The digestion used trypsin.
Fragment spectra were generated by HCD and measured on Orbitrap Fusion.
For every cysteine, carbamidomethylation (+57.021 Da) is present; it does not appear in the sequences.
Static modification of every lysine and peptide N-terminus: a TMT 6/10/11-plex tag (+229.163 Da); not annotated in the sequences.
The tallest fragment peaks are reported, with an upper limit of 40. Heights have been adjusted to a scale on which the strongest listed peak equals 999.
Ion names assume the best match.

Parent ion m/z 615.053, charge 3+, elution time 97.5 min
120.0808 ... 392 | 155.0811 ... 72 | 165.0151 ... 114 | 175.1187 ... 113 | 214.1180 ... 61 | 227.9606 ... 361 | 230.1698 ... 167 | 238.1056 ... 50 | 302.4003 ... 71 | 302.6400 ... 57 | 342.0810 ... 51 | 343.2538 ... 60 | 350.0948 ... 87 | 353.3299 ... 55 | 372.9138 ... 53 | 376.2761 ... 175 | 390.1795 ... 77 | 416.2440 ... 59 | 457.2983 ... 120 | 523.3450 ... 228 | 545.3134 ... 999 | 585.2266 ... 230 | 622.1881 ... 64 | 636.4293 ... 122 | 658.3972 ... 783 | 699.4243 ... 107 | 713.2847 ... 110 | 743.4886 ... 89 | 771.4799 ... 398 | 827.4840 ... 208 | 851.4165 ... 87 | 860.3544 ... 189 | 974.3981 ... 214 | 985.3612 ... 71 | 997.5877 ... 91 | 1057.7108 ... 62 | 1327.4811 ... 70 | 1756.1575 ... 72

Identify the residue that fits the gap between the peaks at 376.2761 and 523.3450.
The separation is 147.0689, consistent with phenylalanine (F) at residue mass 147.0684.

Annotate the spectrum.
120.0808 [imm F]; 230.1698 [intact tag]; 343.2538 [b1]; 376.2761 [y1]; 457.2983 [b2]; 523.3450 [y2]; 636.4293 [y3]; 699.4243 [b4]; 827.4840 [b5]; 997.5877 [b7]

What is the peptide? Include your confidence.
LNIEQLGPLLFK
Estimated probability: 99%

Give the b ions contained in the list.
b1, b2, b4, b5 and b7.